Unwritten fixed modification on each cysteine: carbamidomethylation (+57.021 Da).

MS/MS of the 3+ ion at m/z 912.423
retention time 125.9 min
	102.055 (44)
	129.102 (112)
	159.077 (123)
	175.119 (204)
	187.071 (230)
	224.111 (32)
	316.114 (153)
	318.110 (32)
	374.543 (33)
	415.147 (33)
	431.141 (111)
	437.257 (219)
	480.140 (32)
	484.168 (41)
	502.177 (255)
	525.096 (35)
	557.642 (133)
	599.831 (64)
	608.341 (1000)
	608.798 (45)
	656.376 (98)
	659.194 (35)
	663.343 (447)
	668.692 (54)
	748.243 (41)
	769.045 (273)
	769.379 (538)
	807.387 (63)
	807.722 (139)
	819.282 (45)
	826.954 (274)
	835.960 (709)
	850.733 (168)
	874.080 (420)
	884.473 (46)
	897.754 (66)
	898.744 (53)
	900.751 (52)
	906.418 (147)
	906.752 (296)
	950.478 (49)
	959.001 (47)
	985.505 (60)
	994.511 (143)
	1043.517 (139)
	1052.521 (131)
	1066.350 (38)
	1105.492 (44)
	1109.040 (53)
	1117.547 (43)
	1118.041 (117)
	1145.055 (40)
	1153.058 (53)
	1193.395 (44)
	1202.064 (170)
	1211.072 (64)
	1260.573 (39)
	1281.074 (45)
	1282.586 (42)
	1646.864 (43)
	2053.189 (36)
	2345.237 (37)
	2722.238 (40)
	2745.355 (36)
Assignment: DAEDAMDAMDGAVLDGRELRVQMAR
Assignment confidence: fairly confident
Next best: none
Mods: none; Formula: C109H183N35O41S3; Calculated mass: 2734.2473 Da; Share of listed intensity explained: 64%; Backbone bonds with an ion: 11 of 24; Species: Homo sapiens; Order not fixed by the main ion series: M6-D7, M9-D10, G11-D15, G16-E18, L19-A24
Peak labels:
m/z 608.341: y10^2
m/z 835.960: y15^2
m/z 874.080: y24^3
m/z 906.752: parent-17^3
m/z 826.954: y15-18^2
m/z 502.177: b5
m/z 187.071: b2
m/z 437.257: y7^2
m/z 175.119: y1
m/z 1202.064: y22-17^2
m/z 316.114: b3
m/z 906.418: parent-18^3
m/z 994.511: y18^2
m/z 807.722: y22^3 M+1
m/z 1043.517: y19-17^2
m/z 159.077: a2
m/z 431.141: b4
m/z 599.831: y10-17^2
m/z 807.387: y22^3
m/z 1109.040: y20-17^2
m/z 1153.058: y21^2
m/z 950.478: y17-17^2
m/z 959.001: y17^2
m/z 884.473: y16-18^2
m/z 1281.074: b24^2
m/z 819.282: b8
m/z 102.055: E immonium
m/z 1117.547: y20^2
m/z 748.243: b7
m/z 484.168: b5-18
m/z 318.110: internal DAM

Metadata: Sample source (organism): Homo sapiens. Conditions of this sample: strain: K562; material: cytoplasmic fraction; extract: total protein; method: nanoLC-MS/MS Q Exactive Plus, data-dependent. Digestion: trypsin. Fragmentation was carried out by HCD.